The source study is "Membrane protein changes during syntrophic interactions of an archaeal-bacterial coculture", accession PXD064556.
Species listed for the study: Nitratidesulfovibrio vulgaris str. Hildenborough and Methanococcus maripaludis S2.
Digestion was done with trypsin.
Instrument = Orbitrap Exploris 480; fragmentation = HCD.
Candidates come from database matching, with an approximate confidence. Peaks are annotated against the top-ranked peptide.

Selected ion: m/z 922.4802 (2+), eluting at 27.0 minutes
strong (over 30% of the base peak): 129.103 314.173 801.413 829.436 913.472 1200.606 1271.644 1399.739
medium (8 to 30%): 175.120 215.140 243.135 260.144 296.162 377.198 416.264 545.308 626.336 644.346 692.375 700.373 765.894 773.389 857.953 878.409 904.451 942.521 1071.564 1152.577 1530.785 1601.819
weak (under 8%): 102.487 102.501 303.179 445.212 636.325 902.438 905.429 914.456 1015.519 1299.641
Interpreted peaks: y1 +R (175.120), y2 +Q (303.179), y3 +L (416.264), y4 +E (545.308), y5 +F (692.375), y6 +H (829.436), y7 +L (942.521), y8 +E (1071.564), y9 +E (1200.606), y10 +A (1271.644), y10++ (636.325), y11 +K (1399.739), y11++ (700.373), y12 +M (1530.785), y12++ (765.894), y13 +A (1601.819), y13++ (801.413), y14++ +I (857.953), b2 +EI (243.135), b3 +A (314.173), b4 +M (445.212), b6 +KA (644.346), b7 +E (773.389), b8 +E (902.438), b9 +L (1015.519), b10 +H (1152.577), b11 +F (1299.641), b3-H2O (296.162), b6-H2O (626.336), a2 (215.140), precursor-H2O++ (913.472), internal MK (260.144)
Ranked matches:
* EIAMKAEELHFELQR [confident, 99%]
Mods: none; Calculated monoisotopic mass: 1842.9298 Da; Error: +8.7 ppm; Matched intensity: 89%; Bonds covered: 14 of 14; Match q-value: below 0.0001; Species: Nitratidesulfovibrio vulgaris